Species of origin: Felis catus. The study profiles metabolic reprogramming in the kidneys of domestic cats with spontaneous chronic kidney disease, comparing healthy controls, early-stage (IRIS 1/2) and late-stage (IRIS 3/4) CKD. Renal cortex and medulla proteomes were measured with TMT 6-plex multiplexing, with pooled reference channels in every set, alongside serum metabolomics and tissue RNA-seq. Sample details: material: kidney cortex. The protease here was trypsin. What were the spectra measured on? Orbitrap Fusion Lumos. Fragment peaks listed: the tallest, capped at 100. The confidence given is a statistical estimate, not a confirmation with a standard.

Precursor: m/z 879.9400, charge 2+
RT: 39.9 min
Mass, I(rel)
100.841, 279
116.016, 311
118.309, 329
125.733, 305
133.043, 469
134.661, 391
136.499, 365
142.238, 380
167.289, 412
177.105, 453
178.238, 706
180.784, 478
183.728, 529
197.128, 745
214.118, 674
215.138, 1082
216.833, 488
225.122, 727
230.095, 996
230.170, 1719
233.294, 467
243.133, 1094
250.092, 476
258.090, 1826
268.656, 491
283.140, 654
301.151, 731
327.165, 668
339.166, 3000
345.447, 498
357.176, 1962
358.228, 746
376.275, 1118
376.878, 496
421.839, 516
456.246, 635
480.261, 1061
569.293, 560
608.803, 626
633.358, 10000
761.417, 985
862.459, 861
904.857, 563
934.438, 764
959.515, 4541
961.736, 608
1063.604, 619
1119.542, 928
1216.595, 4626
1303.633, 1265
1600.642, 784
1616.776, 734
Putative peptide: ELNVSPC(cam)PTQPC(cam)K(tmt)
Confidence: 99%
Elemental formula: C71[13C]4H124N19[15N]O24S2 | Error: +0.6 ppm | Bond coverage: 10 of 12 | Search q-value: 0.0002 | Protein match: NPC intracellular cholesterol transporter 2 (NPC2, M3X1L5) | Position in protein: 36-48 | Taxon: Felis catus
Annotation: 633.358 y3, 1216.595 y8, 959.515 y6, 339.166 b3-H2O, 357.176 b3, 258.090 internal-PC(cam), 230.170 intact tag, 1303.633 y9, 376.275 y1, 243.133 b2, 215.138 a2, 480.261 y6 2+, 230.095 internal-PC(cam)-CO, 761.417 y4, 1119.542 y7, 862.459 y5, 301.151 internal-NVS, 225.122 b2-H2O, 214.118 internal-NV, 327.165 internal-PTQ, 283.140 internal-NVS-H2O, 456.246 b4, 608.803 y8 2+, 133.043 imm. C(cam)